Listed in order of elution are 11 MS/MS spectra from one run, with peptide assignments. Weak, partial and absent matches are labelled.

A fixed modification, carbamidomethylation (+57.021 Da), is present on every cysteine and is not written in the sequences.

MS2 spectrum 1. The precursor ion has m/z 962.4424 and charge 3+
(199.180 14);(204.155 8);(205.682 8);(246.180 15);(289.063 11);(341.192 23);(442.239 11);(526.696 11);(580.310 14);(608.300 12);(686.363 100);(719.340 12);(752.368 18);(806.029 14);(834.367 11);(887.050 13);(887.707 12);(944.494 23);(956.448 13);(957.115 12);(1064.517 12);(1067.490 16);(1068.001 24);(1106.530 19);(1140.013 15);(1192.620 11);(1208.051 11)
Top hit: ILEDHGSPAGEIDDEDKDKDETETVK
P(correct): 90%
Modifications: none
Formula: C119H189N31O52
Bonds covered: 7 of 25
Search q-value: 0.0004
Residues whose order the peaks leave open: I1-D4, G6-S7, P8-E11, I12-D16, D18-T24, V25-K26
Identified fragments:
246.18 → y2
1064.52 → y9
1192.62 → y10
1067.49 → y19(2+)
1208.05 → y22(2+)
608.30 → b5
752.37 → b7
1106.53 → b11
199.18 → a2
580.31 → a5
956.45 → precursor-H2O(3+)

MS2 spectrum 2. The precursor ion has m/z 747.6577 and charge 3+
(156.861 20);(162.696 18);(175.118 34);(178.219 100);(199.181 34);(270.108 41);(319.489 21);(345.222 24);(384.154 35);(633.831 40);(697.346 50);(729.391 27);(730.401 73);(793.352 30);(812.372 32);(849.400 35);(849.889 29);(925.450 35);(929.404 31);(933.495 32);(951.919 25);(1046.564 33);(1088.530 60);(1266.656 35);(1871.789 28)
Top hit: GPDNCIQCAHYIDGPHCVK
P(correct): 90%
Modifications: only the fixed ones
Formula: C93H141N29O30S3
Bonds covered: 7 of 18
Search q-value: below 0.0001
Residues whose order the peaks leave open: G1-D3, I6-H10, G14-K19
Identified fragments:
697.35 → y6
812.37 → y7
925.45 → y8
1088.53 → y9
849.40 → y14(2+)
929.40 → y15(2+)
270.11 → b3
384.15 → b4

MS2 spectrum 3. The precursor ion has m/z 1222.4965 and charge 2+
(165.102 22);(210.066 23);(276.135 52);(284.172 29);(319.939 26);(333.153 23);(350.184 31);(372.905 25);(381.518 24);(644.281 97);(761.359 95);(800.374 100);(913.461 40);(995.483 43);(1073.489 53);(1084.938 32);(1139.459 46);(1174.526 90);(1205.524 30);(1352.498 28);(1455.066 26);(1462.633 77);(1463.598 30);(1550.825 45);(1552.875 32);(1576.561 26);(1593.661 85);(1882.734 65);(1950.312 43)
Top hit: FQGQTCEMCQTCLGVCAEHK
P(correct): 99%
Modifications: only the fixed ones
Formula: C97H154N30O34S5
Bonds covered: 11 of 19
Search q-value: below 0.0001
Residues whose order the peaks leave open: F1-Q2, Q4-T5, C6-E7, C9-Q10, G14-V15, C16-E18, H19-K20
Identified fragments:
284.17 → y2
644.28 → y5
800.37 → y7
913.46 → y8
1073.49 → y9
1174.53 → y10
1462.63 → y12
1593.66 → y13
1882.73 → y15
1084.94 → y18(2+)
276.14 → b2
333.15 → b3

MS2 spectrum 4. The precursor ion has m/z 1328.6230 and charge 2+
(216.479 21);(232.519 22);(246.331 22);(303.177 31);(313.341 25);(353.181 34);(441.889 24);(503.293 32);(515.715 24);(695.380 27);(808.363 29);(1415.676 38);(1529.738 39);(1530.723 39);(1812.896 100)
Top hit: ELQAEGSEPSVNQDQLDNQATVQR
P(correct): 60%
Identified fragments:
303.18 → y2
503.29 → y4
1415.68 → y12
1529.74 → y13
1812.90 → y16
353.18 → b3-H2O

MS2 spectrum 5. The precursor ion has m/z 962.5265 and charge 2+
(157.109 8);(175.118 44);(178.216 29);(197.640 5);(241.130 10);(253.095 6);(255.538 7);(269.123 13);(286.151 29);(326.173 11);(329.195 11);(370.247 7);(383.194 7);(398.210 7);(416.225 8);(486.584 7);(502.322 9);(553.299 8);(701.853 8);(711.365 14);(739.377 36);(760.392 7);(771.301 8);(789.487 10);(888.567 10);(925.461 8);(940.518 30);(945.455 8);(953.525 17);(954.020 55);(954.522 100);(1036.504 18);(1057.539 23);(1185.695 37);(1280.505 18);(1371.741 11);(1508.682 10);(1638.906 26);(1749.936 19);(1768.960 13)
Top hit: REPAVGEPAEVTTTVLVR
P(correct): 90%
Modifications: none
Formula: C83H142N24O28
Bonds covered: 6 of 17
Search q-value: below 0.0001
Residues whose order the peaks leave open: R1-E2, P3-V5, G6-E7, P8-E10, T12-V17
Identified fragments:
175.12 → y1
789.49 → y7
888.57 → y8
1185.70 → y11
1371.74 → y13
1638.91 → y16
286.15 → b2
553.30 → b5
739.38 → b7
1036.50 → b10
1749.94 → b17
157.11 → y1-H2O
370.25 → y3-NH3
269.12 → b2-NH3
760.39 → b15-H2O(2+)
953.53 → precursor-H2O(2+)
954.02 → precursor-NH3(2+)
383.19 → internal VGEP
954.52 → precursor-NH3(2+)+i

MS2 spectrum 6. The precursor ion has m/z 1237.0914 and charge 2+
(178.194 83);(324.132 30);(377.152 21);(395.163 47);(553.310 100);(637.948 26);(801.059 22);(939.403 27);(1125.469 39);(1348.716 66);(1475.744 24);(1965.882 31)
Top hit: EGHALGGGMEADGPASLQELPPSPR
P(correct): 60%
Identified fragments:
553.31 → y5
1348.72 → y13
324.13 → b3
395.16 → b4
939.40 → b10
1125.47 → b12
377.15 → b4-H2O

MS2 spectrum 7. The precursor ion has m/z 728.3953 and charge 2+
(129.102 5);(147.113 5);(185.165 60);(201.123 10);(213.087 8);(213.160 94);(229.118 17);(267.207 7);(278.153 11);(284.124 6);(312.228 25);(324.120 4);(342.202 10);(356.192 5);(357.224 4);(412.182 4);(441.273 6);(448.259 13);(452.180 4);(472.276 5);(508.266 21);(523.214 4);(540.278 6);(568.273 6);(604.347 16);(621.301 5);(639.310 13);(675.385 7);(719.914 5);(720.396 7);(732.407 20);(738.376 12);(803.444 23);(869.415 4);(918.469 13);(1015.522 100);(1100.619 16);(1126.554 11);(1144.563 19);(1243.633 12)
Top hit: VLVEPDAGAGVAVMK
P(correct): 99%
Modifications: none
Formula: C64H110N16O20S
Bonds covered: 11 of 14
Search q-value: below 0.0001
Residues whose order the peaks leave open: V1-L2, G10-V11, A12-V13
Identified fragments:
147.11 → y1
278.15 → y2
448.26 → y4
604.35 → y6
675.39 → y7
732.41 → y8
803.44 → y9
918.47 → y10
1015.52 → y11
508.27 → y11(2+)
1144.56 → y12
1243.63 → y13
213.16 → b2
312.23 → b3
441.27 → b4
129.10 → y1-H2O
1126.55 → y12-H2O
185.17 → a2
201.12 → internal VE-CO
213.09 → internal PD
229.12 → internal VE
284.12 → internal PDA
342.20 → internal LVE
412.18 → internal PDAGA

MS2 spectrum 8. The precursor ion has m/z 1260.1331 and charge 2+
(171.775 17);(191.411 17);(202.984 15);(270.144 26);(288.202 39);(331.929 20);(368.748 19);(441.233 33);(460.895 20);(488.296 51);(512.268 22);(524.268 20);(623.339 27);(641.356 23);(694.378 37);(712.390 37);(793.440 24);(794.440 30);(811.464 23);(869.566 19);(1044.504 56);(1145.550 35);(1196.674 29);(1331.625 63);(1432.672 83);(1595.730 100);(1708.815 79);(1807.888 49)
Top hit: APTIETVVLYTGETPSEQDQGKR
P(correct): 90%
Modifications: none
Formula: C108H175N29O40
Bonds covered: 10 of 22
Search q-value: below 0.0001
Residues whose order the peaks leave open: A1-T3, I4-E5, T6-V7, G12-E13, P15-D19, Q20-R23
Identified fragments:
488.30 → y4
1044.50 → y9
1145.55 → y10
1331.63 → y12
1432.67 → y13
1595.73 → y14
1708.82 → y15
1807.89 → y16
270.14 → b3
512.27 → b5
712.39 → b7
811.46 → b8
694.38 → b7-H2O
793.44 → b8-H2O
441.23 → internal PTIE
641.36 → internal PTIETV

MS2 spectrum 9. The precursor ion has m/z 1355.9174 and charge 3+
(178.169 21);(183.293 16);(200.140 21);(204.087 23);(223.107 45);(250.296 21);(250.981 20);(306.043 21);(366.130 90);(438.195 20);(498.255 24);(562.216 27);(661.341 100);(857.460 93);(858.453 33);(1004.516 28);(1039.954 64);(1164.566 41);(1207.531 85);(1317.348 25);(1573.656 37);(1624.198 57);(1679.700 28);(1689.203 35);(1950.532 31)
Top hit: SYDVNIQTGSNACNQPTHPNGDCSHFCFPVPNFQR
P(correct): 60%
Identified fragments:
661.34 → y5
857.46 → y7
1004.52 → y8
1164.57 → y9
1039.95 → y17(2+)
1207.53 → y20(2+)
366.13 → b3
562.22 → b5-NH3
223.11 → a2

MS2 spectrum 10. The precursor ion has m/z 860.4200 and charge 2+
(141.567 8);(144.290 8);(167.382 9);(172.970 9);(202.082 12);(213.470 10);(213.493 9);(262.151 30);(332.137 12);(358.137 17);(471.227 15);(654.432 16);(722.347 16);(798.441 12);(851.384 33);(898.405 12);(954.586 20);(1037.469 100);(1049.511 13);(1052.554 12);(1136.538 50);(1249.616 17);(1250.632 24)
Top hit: LDGGQLVWETLMDSR
P(correct): 90%
Modifications: none
Formula: C74H118N20O25S
Bonds covered: 6 of 14
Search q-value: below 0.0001
Residues whose order the peaks leave open: L1-Q5, T10-D13, S14-R15
Identified fragments:
262.15 → y2
722.35 → y6
851.38 → y7
1037.47 → y8
1136.54 → y9
1249.62 → y10
471.23 → b5
358.14 → internal DGGQ

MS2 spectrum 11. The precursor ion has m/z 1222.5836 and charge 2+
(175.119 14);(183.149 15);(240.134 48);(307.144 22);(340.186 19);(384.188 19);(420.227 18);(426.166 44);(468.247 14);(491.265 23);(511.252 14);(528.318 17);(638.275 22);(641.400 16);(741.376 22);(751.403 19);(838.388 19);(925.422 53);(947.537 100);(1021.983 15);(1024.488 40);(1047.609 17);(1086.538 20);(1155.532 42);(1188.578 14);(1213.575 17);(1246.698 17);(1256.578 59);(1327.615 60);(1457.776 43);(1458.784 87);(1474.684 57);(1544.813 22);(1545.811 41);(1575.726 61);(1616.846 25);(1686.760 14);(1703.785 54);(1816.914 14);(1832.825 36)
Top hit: GSEKPLEQTFATMVSSLGSGMMR
P(correct): 99%
Modifications: none
Formula: C102H170N28O35S3
Bonds covered: 13 of 22
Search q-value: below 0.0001
Residues whose order the peaks leave open: G1-K4, P5-L6, S16-L17, G18-M22
Identified fragments:
175.12 → y1
638.28 → y6
838.39 → y8
925.42 → y9
1024.49 → y10
1155.53 → y11
1256.58 → y12
1327.62 → y13
1474.68 → y14
1575.73 → y15
1703.79 → y16
1832.83 → y17
1021.98 → y19(2+)
741.38 → b7
1188.58 → b11
1686.76 → y16-NH3
384.19 → b4-H2O
1213.58 → precursor-H2O(2+)
340.19 → internal PLE
468.25 → internal PLEQ
Further peaks fit a co-eluting peptide: FYDMAAEASPDAQVPVFLALCK (2+), giving y2 307.14, y3 420.23, b3 426.17, y4 491.27, y8 947.54, y13 1457.78, y14 1544.81

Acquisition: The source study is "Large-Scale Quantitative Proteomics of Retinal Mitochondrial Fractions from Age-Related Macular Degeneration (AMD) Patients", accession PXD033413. Derived from Homo sapiens. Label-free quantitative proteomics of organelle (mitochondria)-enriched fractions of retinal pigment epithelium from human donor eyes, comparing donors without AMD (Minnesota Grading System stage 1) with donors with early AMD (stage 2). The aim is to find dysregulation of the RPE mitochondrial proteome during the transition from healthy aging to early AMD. Sample conditions: material: retinal pigment epithelium, organelle-enriched fraction; clinical group: early AMD (Minnesota Grading System stage 2). Proteolysis: trypsin. For these measurements the instrument was Orbitrap Fusion Lumos.